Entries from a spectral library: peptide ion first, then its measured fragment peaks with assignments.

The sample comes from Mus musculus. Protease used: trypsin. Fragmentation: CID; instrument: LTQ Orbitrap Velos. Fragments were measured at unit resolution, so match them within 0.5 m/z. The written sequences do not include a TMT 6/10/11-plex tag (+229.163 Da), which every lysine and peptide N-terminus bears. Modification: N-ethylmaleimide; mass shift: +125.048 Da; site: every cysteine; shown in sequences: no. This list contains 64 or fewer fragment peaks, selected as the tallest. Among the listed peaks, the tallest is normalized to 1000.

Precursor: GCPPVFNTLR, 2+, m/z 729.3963
230.1 | 95
287.3 | 78 = b1+
356.3 | 74
376.3 | 58
486.4 | 62 = y4-NH3+
487.3 | 280 = a2+
515.3 | 514 = b2+
570.4 | 66
576.8 | 132
586.0 | 127
612.5 | 99
616.3 | 84
629.2 | 57
633.1 | 92
636.5 | 55
640.6 | 60
650.3 | 89 = y5+
675.3 | 79
685.4 | 87
693.4 | 57
696.7 | 94
698.3 | 69
700.4 | 59
701.4 | 77
706.7 | 94
707.5 | 356
708.4 | 157
709.7 | 56
711.2 | 68
712.4 | 386
714.4 | 63
715.1 | 58
716.3 | 166
717.5 | 57
720.3 | 215 = precursor-H2O++
721.0 | 427
721.7 | 113
767.1 | 63
780.4 | 96 = a5+
798.2 | 63
808.4 | 507 = b5+
809.4 | 94 = b5+ iso1
838.8 | 59
846.5 | 284 = y7+
856.1 | 57
859.7 | 77
920.1 | 73
927.3 | 84
943.5 | 1000 = y8+
944.6 | 176 = y8+ iso1
955.5 | 257 = b6+
1069.6 | 234 = b7+
1152.5 | 72 = b8-H2O+
1170.5 | 180 = b8+
1171.5 | 190 = y9+
1228.6 | 265
1265.5 | 74 = b9-H2O+
1283.5 | 229 = b9+
1299.6 | 249
1300.6 | 396
1301.6 | 370
1302.6 | 366
1303.6 | 454
1304.6 | 91
Reliability: 99%